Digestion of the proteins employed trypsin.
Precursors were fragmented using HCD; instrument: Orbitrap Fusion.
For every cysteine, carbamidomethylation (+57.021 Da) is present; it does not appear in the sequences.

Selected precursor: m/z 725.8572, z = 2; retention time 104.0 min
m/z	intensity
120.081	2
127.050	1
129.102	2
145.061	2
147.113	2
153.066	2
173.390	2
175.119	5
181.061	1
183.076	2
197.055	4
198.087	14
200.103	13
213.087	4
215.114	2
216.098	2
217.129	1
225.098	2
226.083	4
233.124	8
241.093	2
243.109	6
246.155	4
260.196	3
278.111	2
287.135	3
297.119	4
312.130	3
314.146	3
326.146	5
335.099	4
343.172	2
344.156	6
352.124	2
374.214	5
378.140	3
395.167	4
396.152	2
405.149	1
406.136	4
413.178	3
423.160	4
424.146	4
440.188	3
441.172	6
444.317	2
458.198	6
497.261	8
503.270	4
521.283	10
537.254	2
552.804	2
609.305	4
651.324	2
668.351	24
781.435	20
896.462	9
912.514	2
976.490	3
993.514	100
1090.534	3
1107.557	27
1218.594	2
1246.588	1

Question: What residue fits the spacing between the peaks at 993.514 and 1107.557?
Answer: Observed difference: 114.043. Matching residue: asparagine (N). Residue mass: 114.043.

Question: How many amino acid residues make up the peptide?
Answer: Length: 13 residues.

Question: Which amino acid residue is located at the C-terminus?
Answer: R, arginine.

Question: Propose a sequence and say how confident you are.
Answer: GSAQNPDIFFQAR 99%

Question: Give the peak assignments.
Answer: y8 at 993.514; y9 at 1107.557; y5 at 668.351; y6 at 781.435; b3-H2O at 198.087; internal-AQ at 200.103; y4 at 521.283; y7 at 896.462; y8^2 at 497.261; b5-NH3 at 441.172; b5 at 458.198; internal-QN at 243.109; b4 at 344.156; y3 at 374.214; b4-H2O at 326.146; y1 at 175.119; y2 at 246.155; y10-H2O^2 at 609.305; y4-H2O at 503.270; internal-PD at 213.087; internal-AQN at 314.146; y8-NH3 at 976.490; b5-H2O at 440.188; y9-NH3 at 1090.534; internal-SAQ at 287.135; immonium F at 120.081; internal-QN-CO at 215.114; b3 at 216.098; y10-NH3 at 1218.594; y5-NH3 at 651.324; b2 at 145.061; b2-H2O at 127.050

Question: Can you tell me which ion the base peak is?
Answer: At m/z 993.514 the ion is y8, which denotes the last 8 residues (PDIFFQAR), charge 1+.